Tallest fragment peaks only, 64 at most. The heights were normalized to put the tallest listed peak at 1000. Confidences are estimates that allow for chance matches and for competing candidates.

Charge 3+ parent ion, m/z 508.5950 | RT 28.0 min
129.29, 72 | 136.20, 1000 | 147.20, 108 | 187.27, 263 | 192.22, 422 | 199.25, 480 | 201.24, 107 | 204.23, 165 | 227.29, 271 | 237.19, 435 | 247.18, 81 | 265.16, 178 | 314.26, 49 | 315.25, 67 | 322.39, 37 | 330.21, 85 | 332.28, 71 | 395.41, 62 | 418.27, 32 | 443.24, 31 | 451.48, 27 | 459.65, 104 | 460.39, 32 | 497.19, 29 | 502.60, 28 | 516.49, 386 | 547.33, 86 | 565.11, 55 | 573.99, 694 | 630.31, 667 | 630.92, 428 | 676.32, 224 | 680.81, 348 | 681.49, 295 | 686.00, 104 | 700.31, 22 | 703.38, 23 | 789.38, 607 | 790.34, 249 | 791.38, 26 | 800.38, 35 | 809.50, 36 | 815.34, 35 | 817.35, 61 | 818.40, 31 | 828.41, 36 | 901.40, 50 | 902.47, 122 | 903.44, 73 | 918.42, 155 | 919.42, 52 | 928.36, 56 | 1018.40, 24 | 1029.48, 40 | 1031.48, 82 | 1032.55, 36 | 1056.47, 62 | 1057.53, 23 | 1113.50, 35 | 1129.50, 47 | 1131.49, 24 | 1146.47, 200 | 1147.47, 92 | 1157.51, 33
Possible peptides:
1) YTIDLTERAEQGK (very strong)
Modifications: none; Elemental formula: C65H106N18O24; Calculated mass: 1522.7627 Da; Precursor error: +0.3 ppm; Intensity explained: 54%; Bond coverage: 9 of 12; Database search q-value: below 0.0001; Residues the ladder does not order: E7-E10
Fragment annotation: 136.20: imm. Y | 147.20: y(1) | 187.27: y(2)-NH3 | 204.23: y(2) | 237.19: a(2) | 247.18: b(2)-H2O or b(4)++ | 265.16: b(2) | 314.26: y(3)-H2O | 315.25: y(3)-NH3 | 332.28: y(3) | 443.24: y(4)-H2O | 459.65: y(8)++ | 516.49: y(9)++ | 573.99: y(10)++ | 630.31: y(11)++ | 680.81: y(12)++ | 800.38: y(7)-NH3 | 817.35: y(7) | 918.42: y(8) | 919.42: y(8) isotope | 1031.48: y(9) | 1032.55: y(9) isotope | 1146.47: y(10) | 1147.47: y(10) isotope

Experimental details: Proteolysis was carried out with trypsin. Instrument = Orbitrap Fusion; fragmentation = HCD. Low-resolution MS/MS; allow 0.5 m/z on fragment masses.